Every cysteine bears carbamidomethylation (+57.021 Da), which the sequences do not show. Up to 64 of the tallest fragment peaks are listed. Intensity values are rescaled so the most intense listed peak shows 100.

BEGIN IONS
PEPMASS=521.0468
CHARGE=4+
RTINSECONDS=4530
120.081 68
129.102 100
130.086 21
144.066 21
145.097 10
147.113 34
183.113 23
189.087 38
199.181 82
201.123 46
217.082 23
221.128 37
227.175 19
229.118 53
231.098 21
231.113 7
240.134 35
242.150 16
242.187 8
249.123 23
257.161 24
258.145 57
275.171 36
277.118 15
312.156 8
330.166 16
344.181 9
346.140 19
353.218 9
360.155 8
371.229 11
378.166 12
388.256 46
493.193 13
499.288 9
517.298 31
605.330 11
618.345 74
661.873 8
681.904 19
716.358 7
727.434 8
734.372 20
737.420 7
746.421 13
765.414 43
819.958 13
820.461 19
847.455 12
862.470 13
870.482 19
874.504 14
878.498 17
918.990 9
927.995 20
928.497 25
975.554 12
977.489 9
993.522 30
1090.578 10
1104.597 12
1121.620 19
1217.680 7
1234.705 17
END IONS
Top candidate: ILDTFEKLKDLFTELQK 0.99
Modifications: none
Calculated monoisotopic mass: 2080.1456 Da
Precursor mass error: +6.0 ppm
Observed mass: 2080.158 Da
Residues whose order the peaks leave open: none
Fragment matches:
129.102	y1-18
199.181	a2
618.345	y5
120.081	imm. F
258.145	y2-17
229.118	int. LD
201.123	int. LD-28
388.256	y3
765.414	y6
189.087	int. DT-28
221.128	int. TF-28
275.171	y2
147.113	y1
517.298	y4
993.522	y8
928.497	y15^2+ isotope
257.161	y2-18
249.123	int. TF
217.082	int. DT
130.086	y1-17
231.098	int. TE
927.995	y15^2+
820.461	y13^2+ isotope
227.175	b2
1121.620	y9
870.482	y14^2+
681.904	y11^2+
878.498	y7
1234.705	y10
242.150	int. LQ
330.166	int. LDT
277.118	int. FE
746.421	y12^2+
493.193	int. DTFE
819.958	y13^2+
378.166	int. TFE
847.455	b7
1104.597	y9-17
371.229	y3-17
918.990	y15-18^2+
499.288	y4-18
344.181	int. TEL
312.156	int. LDT-18
242.187	int. KL
360.155	int. TFE-18
737.420	y12-18^2+
1217.680	y10-17
231.113	int. TF-18

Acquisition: The sample derives from Homo sapiens. Experimental condition: clinical group: histologically normal; time: adult; material: natural killer cells; extract: basic reversed-phase peptide fractionation; method: basic reversed-phase fractionation, LTQ Orbitrap Elite; fraction: 17. The protease here was trypsin. MS/MS fragmentation: HCD.